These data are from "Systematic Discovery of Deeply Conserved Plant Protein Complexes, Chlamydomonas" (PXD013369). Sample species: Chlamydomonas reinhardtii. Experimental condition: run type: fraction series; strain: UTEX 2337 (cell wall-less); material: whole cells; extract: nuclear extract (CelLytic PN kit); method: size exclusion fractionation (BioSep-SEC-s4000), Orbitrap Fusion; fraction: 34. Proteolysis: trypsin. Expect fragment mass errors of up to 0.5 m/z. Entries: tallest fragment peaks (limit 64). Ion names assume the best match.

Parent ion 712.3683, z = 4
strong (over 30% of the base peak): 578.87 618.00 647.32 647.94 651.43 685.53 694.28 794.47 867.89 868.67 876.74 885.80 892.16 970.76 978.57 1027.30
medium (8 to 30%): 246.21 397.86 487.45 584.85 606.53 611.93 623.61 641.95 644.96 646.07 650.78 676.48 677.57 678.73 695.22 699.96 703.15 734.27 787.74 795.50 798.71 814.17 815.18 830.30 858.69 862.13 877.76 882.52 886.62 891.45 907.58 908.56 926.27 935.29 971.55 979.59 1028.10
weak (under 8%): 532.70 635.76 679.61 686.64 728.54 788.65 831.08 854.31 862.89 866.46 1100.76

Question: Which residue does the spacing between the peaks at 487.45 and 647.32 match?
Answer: The spacing of 159.87 matches cysteine (C) with carbamidomethylation, whose residue mass is 160.03.

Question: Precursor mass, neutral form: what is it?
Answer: The neutral mass is 2845.444 Da, from (m/z − 1.00728) × 4.

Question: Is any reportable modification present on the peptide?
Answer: Yes. To be listed: carbamidomethylation on C23.

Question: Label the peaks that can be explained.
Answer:
ion	m/z
y2	246.21
y6(2+)	397.86
y4	487.45
b16(3+)	532.70
b12(2+)	606.53
y5	647.32
b14-18(2+)	676.48
b14(2+)	685.53
b15(2+) or b22(3+)	734.27
b23(3+)	787.74
y6	794.47
y6 iso1	795.50
b16(2+)	798.71
b25(3+)	867.89
b18-18(2+)	876.74
y16(2+)	882.52
b18(2+)	885.80
y7	907.58
y7 iso1	908.56
b19-18(2+)	926.27
b19(2+)	935.29
b20(2+)	970.76
y8	978.57
y8 iso1	979.59
b21(2+)	1027.30
b22(2+)	1100.76

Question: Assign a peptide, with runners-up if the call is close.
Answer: GHILNVGHGVVQGTPESSVALFC[Carbamidomethyl]QLAR (99%)

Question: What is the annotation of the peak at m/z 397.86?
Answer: m/z 397.86 represents y6(2+), namely the last 6 residues (FCQLAR), charge 2+.

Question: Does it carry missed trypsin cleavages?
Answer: None.

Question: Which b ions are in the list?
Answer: b12, b14, b16, b18, b19, b20, b21, b22, b23 and b25.

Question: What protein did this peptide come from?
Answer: Uroporphyrinogen decarboxylase (CHLRE_02g073700v5, A8I9S9), residues 352 to 378.